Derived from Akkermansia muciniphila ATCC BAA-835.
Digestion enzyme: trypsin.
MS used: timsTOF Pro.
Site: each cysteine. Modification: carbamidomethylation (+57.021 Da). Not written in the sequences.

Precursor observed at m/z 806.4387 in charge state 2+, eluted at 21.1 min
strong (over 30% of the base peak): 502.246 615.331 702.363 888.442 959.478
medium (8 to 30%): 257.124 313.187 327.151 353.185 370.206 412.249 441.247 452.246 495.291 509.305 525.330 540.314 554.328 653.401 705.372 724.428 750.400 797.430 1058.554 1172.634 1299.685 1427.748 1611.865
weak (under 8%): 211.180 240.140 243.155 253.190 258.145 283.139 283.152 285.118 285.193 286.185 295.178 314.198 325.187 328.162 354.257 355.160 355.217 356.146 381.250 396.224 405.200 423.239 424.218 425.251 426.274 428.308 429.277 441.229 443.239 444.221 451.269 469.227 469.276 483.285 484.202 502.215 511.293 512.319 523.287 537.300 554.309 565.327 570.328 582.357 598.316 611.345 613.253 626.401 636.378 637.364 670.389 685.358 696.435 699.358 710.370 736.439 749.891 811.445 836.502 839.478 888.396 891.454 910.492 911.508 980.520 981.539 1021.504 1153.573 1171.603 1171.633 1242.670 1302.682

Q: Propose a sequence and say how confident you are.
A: LAQGALVAWSLPEEK
Match probability: 0.99

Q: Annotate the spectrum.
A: 257.124: internal-AQG, 258.145: y2-H2O+, 285.193: a3+, 295.178: b3-H2O+, 313.187: b3+, 328.162: internal-AQGA, 353.185: b4-NH3+, 356.146: internal-PEE, 370.206: b4+, 405.200: y3+, 423.239: b5-H2O+, 424.218: b5-NH3+, 441.247: b5+, 444.221: internal-VAWS, 469.227: internal-LPEE, 502.246: y4+, 537.300: b6-NH3+, 554.328: b6+, 598.316: y5-NH3+, 615.331: y5+, 636.378: b7-NH3+, 653.401: b7+, 696.435: a8+, 702.363: y6+, 705.372: y13-H2O++, 724.428: b8+, 749.891: y14++, 797.430: precursor-H2O++, 888.442: y7+, 959.478: y8+, 980.520: b10-NH3+, 1058.554: y9+, 1171.633: y10+, 1172.634: y10+ isotope, 1242.670: y11+, 1299.685: y12+, 1427.748: y13+, 1611.865: precursor+